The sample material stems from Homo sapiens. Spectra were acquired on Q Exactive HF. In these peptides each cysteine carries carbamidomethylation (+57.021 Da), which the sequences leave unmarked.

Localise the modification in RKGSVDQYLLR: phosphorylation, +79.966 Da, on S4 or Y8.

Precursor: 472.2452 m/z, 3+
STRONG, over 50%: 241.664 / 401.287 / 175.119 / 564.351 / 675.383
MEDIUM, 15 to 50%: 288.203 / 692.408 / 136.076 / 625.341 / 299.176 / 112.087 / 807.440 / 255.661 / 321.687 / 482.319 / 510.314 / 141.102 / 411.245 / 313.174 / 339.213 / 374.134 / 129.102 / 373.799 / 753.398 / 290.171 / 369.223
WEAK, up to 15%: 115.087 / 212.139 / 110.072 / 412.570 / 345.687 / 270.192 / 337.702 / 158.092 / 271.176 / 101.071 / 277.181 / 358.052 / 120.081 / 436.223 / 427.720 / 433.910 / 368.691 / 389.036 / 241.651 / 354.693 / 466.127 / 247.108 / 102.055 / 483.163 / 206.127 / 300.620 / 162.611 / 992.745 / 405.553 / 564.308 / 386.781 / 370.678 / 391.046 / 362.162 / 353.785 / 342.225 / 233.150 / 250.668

S4, not Y8, is consistent with y(4) at 564.351, y(5) at 692.408 and y(6) at 807.440. The site is S4, and the peptide is written RKGS[Phospho]VDQYLLR.

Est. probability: 0.99
Fragment assignments:
- 101.071: immonium Q
- 112.087: immonium R-NH3
- 136.076: immonium Y
- 158.092: y(1)-NH3
- 162.611: b(3)-H2O^2
- 175.119: y(1)
- 206.127: b(4)-H3PO4^2
- 255.661: b(5)-H3PO4^2
- 270.192: y(2)-H2O
- 271.176: y(2)-NH3
- 288.203: y(2)
- 313.174: b(6)-H3PO4^2
- 342.225: b(3)
- 362.162: b(6)^2
- 401.287: y(3)
- 411.245: b(4)-H3PO4
- 510.314: b(5)-H3PO4
- 564.351: y(4)
- 625.341: b(6)-H3PO4
- 675.383: y(5)-NH3
- 692.408: y(5)
- 753.398: b(7)-H3PO4
- 807.440: y(6)